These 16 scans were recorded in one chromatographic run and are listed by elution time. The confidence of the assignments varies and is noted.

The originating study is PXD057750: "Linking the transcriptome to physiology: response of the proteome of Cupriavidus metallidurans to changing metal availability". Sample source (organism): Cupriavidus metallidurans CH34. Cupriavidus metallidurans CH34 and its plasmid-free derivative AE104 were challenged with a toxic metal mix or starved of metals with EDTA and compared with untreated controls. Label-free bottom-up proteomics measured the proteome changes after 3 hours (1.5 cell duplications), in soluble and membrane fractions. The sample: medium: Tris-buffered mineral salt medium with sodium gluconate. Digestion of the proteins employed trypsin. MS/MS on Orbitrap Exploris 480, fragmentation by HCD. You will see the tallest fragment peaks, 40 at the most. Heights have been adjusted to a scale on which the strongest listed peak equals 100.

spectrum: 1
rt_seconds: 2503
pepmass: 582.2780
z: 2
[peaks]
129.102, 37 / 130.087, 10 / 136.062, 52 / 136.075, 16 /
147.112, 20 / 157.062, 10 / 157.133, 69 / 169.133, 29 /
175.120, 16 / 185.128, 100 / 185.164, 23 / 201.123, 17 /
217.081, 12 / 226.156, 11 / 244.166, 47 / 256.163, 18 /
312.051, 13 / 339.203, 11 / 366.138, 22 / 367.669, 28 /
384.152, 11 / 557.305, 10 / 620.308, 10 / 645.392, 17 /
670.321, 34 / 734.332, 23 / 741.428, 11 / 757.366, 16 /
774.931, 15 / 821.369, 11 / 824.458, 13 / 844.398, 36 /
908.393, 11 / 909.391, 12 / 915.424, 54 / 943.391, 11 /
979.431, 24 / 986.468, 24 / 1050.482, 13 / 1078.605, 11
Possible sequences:
  IAASSPEM(ox)WR: 99%
Elemental formula: C50H78N14O16S | Mass error: -2.3 ppm | Order not shown by the fragments: I1-A2, P6-W9
Fragment ions: a2+ = 157.133, y1+ = 175.120, b2+ = 185.128, b3+ = 256.163, y5++ = 367.669, y5+ = 734.332, y6-CH4SO+ = 757.366, y6+ = 821.369, y7-CH4SO+ = 844.398, y7+ = 908.393, y7+ isotope = 909.391, y8+ = 979.431, y9-CH4SO+ = 986.468

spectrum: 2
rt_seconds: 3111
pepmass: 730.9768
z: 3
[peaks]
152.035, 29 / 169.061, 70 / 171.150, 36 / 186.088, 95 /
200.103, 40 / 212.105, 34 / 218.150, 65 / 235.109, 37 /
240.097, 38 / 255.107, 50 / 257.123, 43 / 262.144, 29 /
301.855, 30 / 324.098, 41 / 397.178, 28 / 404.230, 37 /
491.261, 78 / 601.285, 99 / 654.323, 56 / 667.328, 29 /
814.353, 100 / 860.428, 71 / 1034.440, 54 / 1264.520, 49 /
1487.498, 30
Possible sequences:
  GQSAAQQQQDDGYC(cam)YSWAK: 90%
Elemental formula: C92H131N27O34S | Mass error: +0.6 ppm | Order not shown by the fragments: G1-Q2, S3-D11, G12-Y13, A18-K19
Fragment ions: b2-NH3+ = 169.061, b2+ = 186.088, internal-AQ = 200.103, y2+ = 218.150, b3-H2O+ = 255.107, internal-QQ = 257.123, internal-YC(cam) = 324.098, b5-H2O+ = 397.178, y3+ = 404.230, y4+ = 491.261, y5+ = 654.323, y6+ = 814.353, y8+ = 1034.440

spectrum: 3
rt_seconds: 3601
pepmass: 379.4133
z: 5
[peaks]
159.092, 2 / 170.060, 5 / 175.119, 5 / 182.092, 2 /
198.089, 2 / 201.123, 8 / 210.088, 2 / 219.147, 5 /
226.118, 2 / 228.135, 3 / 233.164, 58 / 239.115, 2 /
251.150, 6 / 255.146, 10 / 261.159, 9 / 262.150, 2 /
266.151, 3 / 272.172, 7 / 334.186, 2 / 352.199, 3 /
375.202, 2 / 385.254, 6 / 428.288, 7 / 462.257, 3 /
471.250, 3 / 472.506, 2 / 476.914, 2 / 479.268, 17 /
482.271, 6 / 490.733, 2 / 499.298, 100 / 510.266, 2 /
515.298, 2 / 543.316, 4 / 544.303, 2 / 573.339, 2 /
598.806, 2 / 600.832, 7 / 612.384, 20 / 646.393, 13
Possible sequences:
  LHTLDIDKPMRPLTSR: 90%
Elemental formula: C82H141N25O24S | Mass error: -0.0 ppm | Order not shown by the fragments: L1-H2, L4-I6, P9-R11, P12-T14
Fragment ions: y1+ = 175.119, b2+ = 251.150, y2+ = 262.150, b3-H2O+ = 334.186, b3+ = 352.199, y8++ = 479.268, y9++ = 543.316, y5+ = 573.339, y10++ = 600.832

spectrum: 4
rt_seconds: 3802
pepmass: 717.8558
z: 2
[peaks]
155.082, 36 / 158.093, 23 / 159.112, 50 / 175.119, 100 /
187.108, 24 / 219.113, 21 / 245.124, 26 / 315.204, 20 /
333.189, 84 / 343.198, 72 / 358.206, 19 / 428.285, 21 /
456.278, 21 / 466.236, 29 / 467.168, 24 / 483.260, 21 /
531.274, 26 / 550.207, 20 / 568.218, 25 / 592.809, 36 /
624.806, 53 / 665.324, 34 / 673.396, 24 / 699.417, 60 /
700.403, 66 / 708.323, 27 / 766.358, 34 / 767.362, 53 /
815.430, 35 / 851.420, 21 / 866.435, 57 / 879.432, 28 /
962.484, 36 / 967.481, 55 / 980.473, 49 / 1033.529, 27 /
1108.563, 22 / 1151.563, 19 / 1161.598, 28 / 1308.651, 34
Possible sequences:
  SVPGSQLNWTM(ox)AK: 90%
Elemental formula: C62H99N17O20S | Mass error: -0.2 ppm | Order not shown by the fragments: S1-V2, G4-Q6, N8-W9, T10-K13
Fragment ions: a2+ = 159.112, b2+ = 187.108, y4+ = 466.236, y11-CH4SO++ = 592.809, y11++ = 624.806, y12-H2O++ = 665.324, y6+ = 766.358, y7+ = 879.432, y10+ = 1151.563

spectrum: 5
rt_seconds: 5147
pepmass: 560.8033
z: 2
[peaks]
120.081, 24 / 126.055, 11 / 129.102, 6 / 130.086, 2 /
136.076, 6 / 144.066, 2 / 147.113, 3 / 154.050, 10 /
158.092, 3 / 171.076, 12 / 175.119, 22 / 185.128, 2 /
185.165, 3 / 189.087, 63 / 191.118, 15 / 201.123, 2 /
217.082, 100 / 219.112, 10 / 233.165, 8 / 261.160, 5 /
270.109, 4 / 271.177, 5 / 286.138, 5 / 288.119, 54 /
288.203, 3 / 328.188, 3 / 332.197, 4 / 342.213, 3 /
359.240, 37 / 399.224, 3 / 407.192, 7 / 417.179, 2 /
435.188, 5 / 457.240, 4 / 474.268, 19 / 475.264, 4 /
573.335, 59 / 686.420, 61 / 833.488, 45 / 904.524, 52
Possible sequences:
  SEAFIVDAIR: 99%
Elemental formula: C50H81N13O16 | Mass error: -0.3 ppm | Order not shown by the fragments: S1-E2
Fragment ions: F immonium = 120.081, y1-NH3+ = 158.092, y1+ = 175.119, internal-AI = 185.128, a2+ = 189.087, internal-AF-CO = 191.118, b2+ = 217.082, internal-AF = 219.112, internal-FI-CO = 233.165, internal-FI = 261.160, b3-H2O+ = 270.109, y2-NH3+ = 271.177, internal-VDA = 286.138, b3+ = 288.119, y2+ = 288.203, internal-IVD = 328.188, internal-AFI = 332.197, y3-NH3+ = 342.213, y3+ = 359.240, internal-IVDA = 399.224, a4+ = 407.192, b4-H2O+ = 417.179, b4+ = 435.188, y4-NH3+ = 457.240, y4+ = 474.268, y5+ = 573.335, y6+ = 686.420, y7+ = 833.488, y8+ = 904.524

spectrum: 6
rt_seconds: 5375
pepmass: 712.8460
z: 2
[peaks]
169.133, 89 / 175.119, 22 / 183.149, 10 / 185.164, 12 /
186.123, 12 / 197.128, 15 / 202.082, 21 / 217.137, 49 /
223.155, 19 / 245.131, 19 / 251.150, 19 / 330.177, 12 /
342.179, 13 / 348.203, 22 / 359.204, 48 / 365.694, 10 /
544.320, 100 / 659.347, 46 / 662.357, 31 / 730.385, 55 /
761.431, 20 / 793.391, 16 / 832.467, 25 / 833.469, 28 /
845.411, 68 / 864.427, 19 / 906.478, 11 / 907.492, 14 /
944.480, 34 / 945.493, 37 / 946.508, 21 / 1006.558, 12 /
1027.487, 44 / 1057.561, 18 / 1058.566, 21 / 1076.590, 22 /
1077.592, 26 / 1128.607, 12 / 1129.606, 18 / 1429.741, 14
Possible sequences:
  SNPVYAMSEALSR: 90%
Elemental formula: C60H97N17O21S | Mass error: +0.6 ppm | Order not shown by the fragments: S1-N2, P3-V4, S8-S12
Fragment ions: y1+ = 175.119, b2+ = 202.082, y6+ = 662.357, y7+ = 793.391, y8+ = 864.427, y9+ = 1027.487

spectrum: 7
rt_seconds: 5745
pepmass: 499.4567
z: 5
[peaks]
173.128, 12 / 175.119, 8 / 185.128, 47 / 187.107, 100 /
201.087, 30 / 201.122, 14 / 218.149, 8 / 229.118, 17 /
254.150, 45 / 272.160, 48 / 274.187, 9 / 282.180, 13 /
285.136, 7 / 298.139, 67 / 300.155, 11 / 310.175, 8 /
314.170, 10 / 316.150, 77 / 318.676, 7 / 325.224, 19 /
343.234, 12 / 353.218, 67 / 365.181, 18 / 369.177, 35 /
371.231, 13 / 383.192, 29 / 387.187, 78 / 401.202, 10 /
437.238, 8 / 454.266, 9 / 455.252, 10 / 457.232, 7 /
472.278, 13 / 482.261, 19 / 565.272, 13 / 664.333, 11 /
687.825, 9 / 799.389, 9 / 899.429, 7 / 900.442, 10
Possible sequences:
  LGHADAVLAASIFHYGEHTVGEAK: 60%
  something unlisted: 40%
Fragment ions: y2-NH3+ = 201.122, y2+ = 218.149, y4-NH3+ = 387.187, b6+ = 565.272, b7+ = 664.333, y12++ = 687.825

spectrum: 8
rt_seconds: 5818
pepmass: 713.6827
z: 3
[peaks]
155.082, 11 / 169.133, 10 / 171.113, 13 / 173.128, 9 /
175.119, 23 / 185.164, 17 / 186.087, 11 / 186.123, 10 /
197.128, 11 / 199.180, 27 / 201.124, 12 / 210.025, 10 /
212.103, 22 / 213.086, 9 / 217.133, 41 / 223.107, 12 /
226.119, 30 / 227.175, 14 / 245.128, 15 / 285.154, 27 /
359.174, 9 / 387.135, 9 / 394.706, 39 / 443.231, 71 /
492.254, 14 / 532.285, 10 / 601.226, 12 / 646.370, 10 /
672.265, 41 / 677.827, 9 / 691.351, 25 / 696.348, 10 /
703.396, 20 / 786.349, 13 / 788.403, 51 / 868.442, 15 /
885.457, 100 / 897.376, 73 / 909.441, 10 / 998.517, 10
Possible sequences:
  APEC(cam)VDPQPFLPPGAAPYGR: 90%
Elemental formula: C97H143N25O28S | Mass error: +0.4 ppm | Order not shown by the fragments: A1-D6, P7-Q8, P9-L11, G14-A16, P17-G19
Fragment ions: internal-PG = 155.082, y1+ = 175.119, internal-DP = 213.086, internal-PF-CO = 217.133, internal-PQ = 226.119, internal-PF = 245.128, internal-PEC(cam) = 387.135, y8++ = 394.706, y9++ = 443.231, y4+ = 492.254, internal-PEC(cam)VD = 601.226, b6+ = 672.265, y7+ = 691.351, y8+ = 788.403, y9+ = 885.457, b8+ = 897.376

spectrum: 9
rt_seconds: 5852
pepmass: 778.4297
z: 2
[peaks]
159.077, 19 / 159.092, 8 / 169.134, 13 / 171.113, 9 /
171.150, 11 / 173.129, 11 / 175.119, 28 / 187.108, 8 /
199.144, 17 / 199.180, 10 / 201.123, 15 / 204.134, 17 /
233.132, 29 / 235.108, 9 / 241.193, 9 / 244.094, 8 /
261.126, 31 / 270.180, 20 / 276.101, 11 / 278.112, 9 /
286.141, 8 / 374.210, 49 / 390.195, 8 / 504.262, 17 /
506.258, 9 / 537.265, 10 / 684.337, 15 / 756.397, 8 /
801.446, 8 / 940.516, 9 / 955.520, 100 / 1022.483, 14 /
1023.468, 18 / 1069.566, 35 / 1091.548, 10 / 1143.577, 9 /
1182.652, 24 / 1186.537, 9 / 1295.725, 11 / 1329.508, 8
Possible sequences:
  M(ox)LLLNPGPVTLSER: 90%
Elemental formula: C68H118N18O21S | Mass error: +0.6 ppm | Order not shown by the fragments: M1-L2, P6-G7, P8-E13
Fragment ions: internal-VT-CO = 173.129, y1+ = 175.119, internal-VT = 201.123, a2+ = 233.132, b2+ = 261.126, b3+ = 374.210, y7+ = 801.446, y9+ = 955.520, y10+ = 1069.566, y11+ = 1182.652, y12+ = 1295.725

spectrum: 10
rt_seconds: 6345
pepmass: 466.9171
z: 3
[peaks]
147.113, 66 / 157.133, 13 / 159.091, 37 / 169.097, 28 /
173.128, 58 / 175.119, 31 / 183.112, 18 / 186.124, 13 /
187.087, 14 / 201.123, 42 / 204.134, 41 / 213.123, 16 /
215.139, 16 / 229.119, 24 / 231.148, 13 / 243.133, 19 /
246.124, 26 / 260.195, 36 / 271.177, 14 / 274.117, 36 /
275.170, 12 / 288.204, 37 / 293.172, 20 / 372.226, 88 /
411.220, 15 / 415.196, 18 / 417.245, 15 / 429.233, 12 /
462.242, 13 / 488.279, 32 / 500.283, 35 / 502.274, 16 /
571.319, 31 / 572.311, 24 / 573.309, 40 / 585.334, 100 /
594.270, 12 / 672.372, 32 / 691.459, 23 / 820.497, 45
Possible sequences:
  SWLEANLPAEIR: 99%
Elemental formula: C63H99N17O19 | Mass error: -0.6 ppm | Order not shown by the fragments: S1-W2, L3-L7
Fragment ions: W immonium = 159.091, y1+ = 175.119, a2+ = 246.124, y2-NH3+ = 271.177, b2+ = 274.117, y2+ = 288.204, y5++ = 293.172, internal-LPAE = 411.220, y3+ = 417.245, y4+ = 488.279, y5+ = 585.334

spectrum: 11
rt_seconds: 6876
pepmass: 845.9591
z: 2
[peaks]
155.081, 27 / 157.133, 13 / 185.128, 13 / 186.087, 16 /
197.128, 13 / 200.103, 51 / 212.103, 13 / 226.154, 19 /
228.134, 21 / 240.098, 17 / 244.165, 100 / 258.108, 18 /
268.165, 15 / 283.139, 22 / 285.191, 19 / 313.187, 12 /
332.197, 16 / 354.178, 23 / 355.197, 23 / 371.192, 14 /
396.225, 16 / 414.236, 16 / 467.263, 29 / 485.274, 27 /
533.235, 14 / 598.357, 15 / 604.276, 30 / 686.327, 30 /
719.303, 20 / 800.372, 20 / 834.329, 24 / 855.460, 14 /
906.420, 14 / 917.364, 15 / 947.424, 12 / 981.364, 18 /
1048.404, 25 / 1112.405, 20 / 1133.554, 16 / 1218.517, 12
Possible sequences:
  LFALINLGDTQQTTR: 60%
  something unlisted: 40%
Fragment ions: b3+ = 332.197, y8+ = 906.420, y10+ = 1133.554

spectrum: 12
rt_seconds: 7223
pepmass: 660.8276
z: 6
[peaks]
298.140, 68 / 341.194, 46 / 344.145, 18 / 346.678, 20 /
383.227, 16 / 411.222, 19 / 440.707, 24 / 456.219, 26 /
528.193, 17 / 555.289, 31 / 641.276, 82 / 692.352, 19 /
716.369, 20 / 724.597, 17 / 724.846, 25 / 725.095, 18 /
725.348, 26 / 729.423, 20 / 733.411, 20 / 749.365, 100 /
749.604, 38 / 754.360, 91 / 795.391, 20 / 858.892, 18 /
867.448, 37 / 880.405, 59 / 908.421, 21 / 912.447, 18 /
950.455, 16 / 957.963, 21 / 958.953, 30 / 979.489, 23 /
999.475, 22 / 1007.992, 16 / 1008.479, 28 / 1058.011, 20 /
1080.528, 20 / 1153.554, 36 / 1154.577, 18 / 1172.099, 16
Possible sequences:
  LDDPEALLVVDGEDHGDAEMLPRPPVVTVMGHVDHGK: 90%
Elemental formula: C171H271N47O57S2 | Mass error: +0.7 ppm | Order not shown by the fragments: L1-D3, P4-A6, V9-V27, H35-K37
Fragment ions: internal-PEA = 298.140, y3+ = 341.194, b3+ = 344.145, y6++ = 346.678, internal-PEAL = 411.222, y8++ = 440.707, y4+ = 456.219, y5+ = 555.289, b6+ = 641.276, y6+ = 692.352, y7+ = 749.365, b7+ = 754.360, b8+ = 867.448, y8+ = 880.405, y9+ = 979.489, y10+ = 1080.528

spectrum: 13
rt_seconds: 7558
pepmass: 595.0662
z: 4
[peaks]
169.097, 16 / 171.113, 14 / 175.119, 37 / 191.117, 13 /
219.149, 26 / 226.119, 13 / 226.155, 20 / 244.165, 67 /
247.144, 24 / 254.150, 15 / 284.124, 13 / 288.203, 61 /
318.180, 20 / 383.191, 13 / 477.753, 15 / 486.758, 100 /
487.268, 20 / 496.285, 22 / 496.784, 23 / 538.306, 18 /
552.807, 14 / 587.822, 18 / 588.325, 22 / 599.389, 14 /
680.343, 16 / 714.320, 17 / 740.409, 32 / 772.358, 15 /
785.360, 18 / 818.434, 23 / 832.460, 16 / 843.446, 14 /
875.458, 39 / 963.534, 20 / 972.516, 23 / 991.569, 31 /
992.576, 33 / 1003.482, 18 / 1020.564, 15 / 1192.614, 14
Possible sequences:
  HGEAFTAALGDAWLRPAPLDLR: 60%
  something unlisted: 40%
Fragment ions: y1+ = 175.119, y2+ = 288.203, b7+ = 714.320, y13++ = 740.409, b8+ = 785.360, y15++ = 832.460

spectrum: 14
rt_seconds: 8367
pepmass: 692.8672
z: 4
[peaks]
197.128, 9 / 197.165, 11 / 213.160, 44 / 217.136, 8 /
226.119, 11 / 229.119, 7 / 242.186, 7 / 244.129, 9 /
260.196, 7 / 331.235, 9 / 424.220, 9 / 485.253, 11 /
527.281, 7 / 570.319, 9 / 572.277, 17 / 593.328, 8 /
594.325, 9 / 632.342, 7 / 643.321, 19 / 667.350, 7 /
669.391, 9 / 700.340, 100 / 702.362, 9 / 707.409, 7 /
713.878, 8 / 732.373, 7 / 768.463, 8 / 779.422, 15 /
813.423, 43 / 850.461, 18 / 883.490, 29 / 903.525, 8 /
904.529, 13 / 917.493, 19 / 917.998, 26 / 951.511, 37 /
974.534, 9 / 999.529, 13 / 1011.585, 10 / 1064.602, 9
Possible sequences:
  VLYPVNRPDKLDEVMSVLGASYFR: 90%
Elemental formula: C126H198N32O36S | Mass error: +1.1 ppm | Order not shown by the fragments: V1-L2, Y3-M15, S16-V17, Y22-R24
Fragment ions: b2+ = 213.160, y3+ = 485.253, y4+ = 572.277, y5+ = 643.321, y6+ = 700.340, y7+ = 813.423, y9+ = 999.529
Probable co-eluting peptide: KIAGLGEVDKITASVFDALK/3 at m/z 692.40, with b2+ = 242.186, y2+ = 260.196, y3+ = 331.235, y5+ = 593.328, b7+ = 669.391, b8+ = 768.463, y8+ = 850.461, b9+ = 883.490, y9+ = 951.511, b10+ = 1011.585, y10+ = 1064.602

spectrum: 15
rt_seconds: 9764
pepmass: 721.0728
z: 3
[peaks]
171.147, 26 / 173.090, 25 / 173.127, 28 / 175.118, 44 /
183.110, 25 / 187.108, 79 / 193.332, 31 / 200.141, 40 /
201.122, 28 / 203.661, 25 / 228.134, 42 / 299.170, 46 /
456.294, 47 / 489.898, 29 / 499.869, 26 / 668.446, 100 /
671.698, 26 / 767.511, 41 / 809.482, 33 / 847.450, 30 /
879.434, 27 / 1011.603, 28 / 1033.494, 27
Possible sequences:
  LNAVYAASFSLEQVVLPALR: 90%
Elemental formula: C100H161N25O28 | Mass error: +1.1 ppm | Order not shown by the fragments: L1-N2, V4-Q13, V15-L16, P17-L19
Fragment ions: internal-SL-CO = 173.127, y1+ = 175.118, a2+ = 200.141, internal-SL = 201.122, b2+ = 228.134, b3+ = 299.170, y4+ = 456.294, y6+ = 668.446, y7+ = 767.511

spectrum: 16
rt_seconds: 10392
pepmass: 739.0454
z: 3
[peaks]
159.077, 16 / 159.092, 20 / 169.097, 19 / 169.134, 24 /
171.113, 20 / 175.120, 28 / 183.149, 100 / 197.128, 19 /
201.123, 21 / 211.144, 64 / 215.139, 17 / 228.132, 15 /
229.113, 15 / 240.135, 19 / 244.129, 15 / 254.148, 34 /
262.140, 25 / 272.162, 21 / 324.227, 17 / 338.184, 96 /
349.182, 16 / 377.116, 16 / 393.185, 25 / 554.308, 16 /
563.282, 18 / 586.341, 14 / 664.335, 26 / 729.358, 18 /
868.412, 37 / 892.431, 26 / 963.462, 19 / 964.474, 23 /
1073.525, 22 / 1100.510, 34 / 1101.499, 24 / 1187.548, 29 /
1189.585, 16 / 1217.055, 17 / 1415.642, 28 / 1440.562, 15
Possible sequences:
  ASIVGSIGVLMDGFGFTGLMDK: 90%
Elemental formula: C99H159N23O30S2 | Mass error: +3.6 ppm | Order not shown by the fragments: A1-S2, V4-M11, D12-F14, G15-F16, G18-L19, D21-K22
Fragment ions: b2+ = 159.077, y2-H2O+ = 244.129, b3-H2O+ = 254.148, y2+ = 262.140, b3+ = 272.162, y3+ = 393.185, y5+ = 563.282, y6+ = 664.335, y8+ = 868.412, y19-H2O++ = 963.462, y11+ = 1187.548